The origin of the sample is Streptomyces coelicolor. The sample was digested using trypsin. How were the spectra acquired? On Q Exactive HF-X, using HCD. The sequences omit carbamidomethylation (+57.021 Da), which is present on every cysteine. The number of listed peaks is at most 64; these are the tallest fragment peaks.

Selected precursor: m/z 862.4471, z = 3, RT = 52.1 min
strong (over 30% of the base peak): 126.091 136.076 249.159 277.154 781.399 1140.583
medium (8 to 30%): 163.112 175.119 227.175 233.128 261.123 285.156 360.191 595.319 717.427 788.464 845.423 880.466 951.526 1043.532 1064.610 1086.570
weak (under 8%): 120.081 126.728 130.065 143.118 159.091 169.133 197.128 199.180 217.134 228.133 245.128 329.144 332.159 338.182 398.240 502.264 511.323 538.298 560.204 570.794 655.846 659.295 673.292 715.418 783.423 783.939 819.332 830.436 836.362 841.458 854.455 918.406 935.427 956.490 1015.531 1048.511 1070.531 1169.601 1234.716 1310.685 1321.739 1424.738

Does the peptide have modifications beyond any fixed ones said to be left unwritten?
Yes. To report: acetylation on K12.

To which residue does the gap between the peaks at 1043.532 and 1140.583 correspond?
Observed 97.051, residue mass 97.053, matched to proline (P).

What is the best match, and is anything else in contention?
YLVNDACVLLNK[Acetyl]PYVWGSIYR (confidence 99%)

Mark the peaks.
126.091: imm K(ac)-NH3
136.076: imm Y
143.118: imm K(ac)
159.091: imm W
175.119: y1
199.180: int. LL-CO
227.175: int. LL
228.133: int. LN
233.128: int. PY-CO
249.159: a2
261.123: int. PY
277.154: b2
285.156: int. NK[Acetyl]
329.144: int. VND
338.182: y2
360.191: int. PYV
398.240: int. LNK[Acetyl]
511.323: int. LLNK[Acetyl]
538.298: y4
570.794: y9++
595.319: y5
655.846: y10++
781.399: y6
819.332: b7-NH3
836.362: b7
880.466: y7
918.406: b8-NH3
935.427: b8
1043.532: y8
1048.511: b9
1140.583: y9
1310.685: y10
1424.738: y11

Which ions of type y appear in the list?
y1, y2, y4, y5, y6, y7, y8, y9, y10 and y11.

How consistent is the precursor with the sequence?
Against the calculated m/z of 862.4455, the error is +1.8 ppm.

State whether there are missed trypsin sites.
The peptide contains none.